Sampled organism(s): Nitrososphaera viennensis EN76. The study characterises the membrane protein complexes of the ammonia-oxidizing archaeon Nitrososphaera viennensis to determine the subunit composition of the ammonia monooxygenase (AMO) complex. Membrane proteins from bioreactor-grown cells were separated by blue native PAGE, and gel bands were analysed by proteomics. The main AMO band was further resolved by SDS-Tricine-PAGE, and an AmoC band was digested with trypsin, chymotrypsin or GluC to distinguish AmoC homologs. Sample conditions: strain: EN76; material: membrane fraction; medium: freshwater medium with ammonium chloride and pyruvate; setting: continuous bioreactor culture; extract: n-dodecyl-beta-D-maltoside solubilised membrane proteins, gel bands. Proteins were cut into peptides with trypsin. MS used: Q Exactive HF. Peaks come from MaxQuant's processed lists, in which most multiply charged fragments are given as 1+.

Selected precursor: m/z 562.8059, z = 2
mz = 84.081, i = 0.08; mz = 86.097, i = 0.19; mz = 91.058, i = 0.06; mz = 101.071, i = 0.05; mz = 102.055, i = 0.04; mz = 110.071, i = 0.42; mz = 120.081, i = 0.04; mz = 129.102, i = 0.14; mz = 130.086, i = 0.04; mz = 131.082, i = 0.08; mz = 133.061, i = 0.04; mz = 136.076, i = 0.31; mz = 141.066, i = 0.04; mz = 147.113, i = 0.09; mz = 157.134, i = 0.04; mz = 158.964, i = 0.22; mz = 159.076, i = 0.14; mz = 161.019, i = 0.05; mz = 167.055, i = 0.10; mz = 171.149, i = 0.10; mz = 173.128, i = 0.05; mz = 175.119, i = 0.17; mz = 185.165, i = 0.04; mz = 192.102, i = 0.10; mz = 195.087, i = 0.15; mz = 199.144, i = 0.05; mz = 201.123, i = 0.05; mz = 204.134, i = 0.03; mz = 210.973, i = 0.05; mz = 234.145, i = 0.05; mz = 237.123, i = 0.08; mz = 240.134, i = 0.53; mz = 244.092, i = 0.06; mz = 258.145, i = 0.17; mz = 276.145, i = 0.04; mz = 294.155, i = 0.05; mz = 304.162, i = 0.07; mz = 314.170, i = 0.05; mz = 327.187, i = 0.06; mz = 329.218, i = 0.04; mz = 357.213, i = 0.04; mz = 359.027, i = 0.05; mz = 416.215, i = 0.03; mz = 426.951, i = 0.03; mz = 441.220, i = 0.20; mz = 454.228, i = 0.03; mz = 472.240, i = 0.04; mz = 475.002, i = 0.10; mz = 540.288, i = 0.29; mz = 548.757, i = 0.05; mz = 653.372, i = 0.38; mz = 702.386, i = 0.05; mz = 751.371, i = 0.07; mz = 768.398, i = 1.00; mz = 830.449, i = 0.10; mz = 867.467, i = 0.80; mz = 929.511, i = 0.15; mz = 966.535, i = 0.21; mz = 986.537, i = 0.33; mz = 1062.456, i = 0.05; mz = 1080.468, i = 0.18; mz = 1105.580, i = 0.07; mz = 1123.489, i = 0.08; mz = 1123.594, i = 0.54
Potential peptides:
  GTVVDIVHER - 0.99
PTMs: none
Molecular formula: C48H81N15O16
Calculated mass: 1123.5986 Da
Precursor error: -1.2 ppm
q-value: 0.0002
Protein: Large ribosomal subunit protein uL2 (rpl2p, A0A060HNR3)
Measured neutral mass: 1123.597 Da
Order not shown by the fragments: G1-T2
Fragment ions:
imm L/I 86.10
imm E 102.06
imm H 110.07
a2 131.08
b2-H2O 141.07
b2 159.08
internal-VV-CO 171.15
internal-TV-CO 173.13
y1 175.12
internal-VV 199.14
internal-TV 201.12
b3-H2O 240.13
b3 258.15
y2 304.16
internal-VVD 314.17
y5²⁺ 327.19
a4 329.22
b4 357.21
y3 441.22
b5-H2O 454.23
b5 472.24
y4 540.29
y5 653.37
y6-NH3 751.37
y6 768.40
y7 867.47
y8 966.54